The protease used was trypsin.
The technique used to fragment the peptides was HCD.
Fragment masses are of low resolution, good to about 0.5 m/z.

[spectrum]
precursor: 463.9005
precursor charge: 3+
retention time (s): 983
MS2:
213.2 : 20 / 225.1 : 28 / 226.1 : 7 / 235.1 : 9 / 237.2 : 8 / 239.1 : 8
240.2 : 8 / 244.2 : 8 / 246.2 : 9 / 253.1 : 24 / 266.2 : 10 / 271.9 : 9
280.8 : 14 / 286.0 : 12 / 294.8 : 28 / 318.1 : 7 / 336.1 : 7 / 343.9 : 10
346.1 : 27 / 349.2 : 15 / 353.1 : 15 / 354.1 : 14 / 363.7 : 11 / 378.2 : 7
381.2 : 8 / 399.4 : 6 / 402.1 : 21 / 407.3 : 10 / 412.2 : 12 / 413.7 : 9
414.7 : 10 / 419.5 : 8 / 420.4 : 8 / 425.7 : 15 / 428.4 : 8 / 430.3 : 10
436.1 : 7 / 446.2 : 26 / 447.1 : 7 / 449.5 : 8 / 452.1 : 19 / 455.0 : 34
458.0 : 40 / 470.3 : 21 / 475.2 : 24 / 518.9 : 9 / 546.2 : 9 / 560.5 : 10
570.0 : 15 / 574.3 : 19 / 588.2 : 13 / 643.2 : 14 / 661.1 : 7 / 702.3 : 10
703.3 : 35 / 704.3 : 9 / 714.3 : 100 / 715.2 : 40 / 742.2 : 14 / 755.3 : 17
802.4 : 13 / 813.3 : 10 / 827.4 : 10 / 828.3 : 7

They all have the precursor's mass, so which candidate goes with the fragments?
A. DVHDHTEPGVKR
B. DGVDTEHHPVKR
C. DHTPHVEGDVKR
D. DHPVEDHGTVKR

C; DHTPHVEGDVKR. The matched b and y ions number 3 for A, 4 for B, 12 for C and 7 for D.

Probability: 0.99
Peak labels: a2 at 225.1, b2 at 253.1, b5^2 at 294.8, b3-18 at 336.1, y3 or y7^2 at 402.1, precursor-18^3 at 458.0, y8^2 at 470.3, y9^2 at 518.9, y5 at 574.3, b5 at 588.2, y6 at 703.3, y6 iso1 at 704.3, y7 at 802.4